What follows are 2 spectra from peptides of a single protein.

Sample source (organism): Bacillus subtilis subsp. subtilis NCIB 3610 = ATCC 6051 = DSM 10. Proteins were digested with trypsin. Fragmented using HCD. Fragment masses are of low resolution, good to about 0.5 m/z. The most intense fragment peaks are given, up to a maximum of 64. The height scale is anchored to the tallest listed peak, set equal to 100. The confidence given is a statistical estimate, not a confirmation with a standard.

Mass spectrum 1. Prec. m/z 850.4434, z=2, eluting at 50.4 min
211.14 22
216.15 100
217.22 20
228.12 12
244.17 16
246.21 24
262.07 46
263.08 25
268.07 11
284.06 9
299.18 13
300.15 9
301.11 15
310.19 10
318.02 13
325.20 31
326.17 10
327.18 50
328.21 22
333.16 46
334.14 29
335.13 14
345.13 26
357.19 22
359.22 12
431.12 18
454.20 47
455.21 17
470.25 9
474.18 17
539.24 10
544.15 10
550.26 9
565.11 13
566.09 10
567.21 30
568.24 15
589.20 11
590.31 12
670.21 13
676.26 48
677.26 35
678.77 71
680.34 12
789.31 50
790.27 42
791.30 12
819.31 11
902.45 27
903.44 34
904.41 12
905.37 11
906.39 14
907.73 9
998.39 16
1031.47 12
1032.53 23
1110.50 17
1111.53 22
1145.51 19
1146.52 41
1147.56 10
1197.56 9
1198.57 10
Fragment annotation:
- 246.21: y2
- 359.22: y3
- 474.18: y4
- 589.20: y5
- 676.26: y6
- 789.31: y7
- 902.45: y8
- 1031.47: y9
- 1145.51: y10
- 678.77: y12 2+
- 216.15: b2
- 345.13: b3
- 1111.53: b10
- 228.12: y2-H2O
- 327.18: b3-H2O
Candidates:
- NTEPLNEIISDDIVK (99%)

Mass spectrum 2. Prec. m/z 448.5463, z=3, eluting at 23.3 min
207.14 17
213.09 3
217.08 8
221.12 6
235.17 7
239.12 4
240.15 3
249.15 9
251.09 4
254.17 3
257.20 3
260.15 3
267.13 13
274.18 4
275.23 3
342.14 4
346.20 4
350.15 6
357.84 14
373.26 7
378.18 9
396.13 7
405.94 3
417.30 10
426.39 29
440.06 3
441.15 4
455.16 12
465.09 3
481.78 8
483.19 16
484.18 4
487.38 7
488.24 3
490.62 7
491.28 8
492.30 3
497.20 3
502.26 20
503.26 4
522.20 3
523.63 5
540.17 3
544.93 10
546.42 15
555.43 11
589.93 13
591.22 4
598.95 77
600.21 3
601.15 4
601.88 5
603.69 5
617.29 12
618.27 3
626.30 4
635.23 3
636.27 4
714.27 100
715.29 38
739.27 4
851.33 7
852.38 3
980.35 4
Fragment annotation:
- 274.18: y2
- 373.26: y3
- 502.26: y4
- 617.29: y5
- 714.27: y6
- 357.84: y6 2+
- 851.33: y7
- 426.39: y7 2+
- 980.35: y8
- 555.43: y9 2+
- 598.95: y10 2+
- 235.17: b2
- 417.30: y7-H2O 2+
- 546.42: y9-H2O 2+
- 589.93: y10-H2O 2+
- 217.08: b2-H2O
- 346.20: b3-H2O
- 207.14: a2
- 503.26: y4 iso1
- 618.27: y5 iso1
- 715.29: y6 iso1
- 852.38: y7 iso1
Candidates:
- FSEEHPDEVVR (99%)

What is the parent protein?
Putative aliphatic sulfonates-binding protein (ssuA, P40400).

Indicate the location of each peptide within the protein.
FSEEHPDEVVR (225-235), NTEPLNEIISDDIVK (275-289).

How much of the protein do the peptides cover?
Coverage = 26/332 residues = 8%.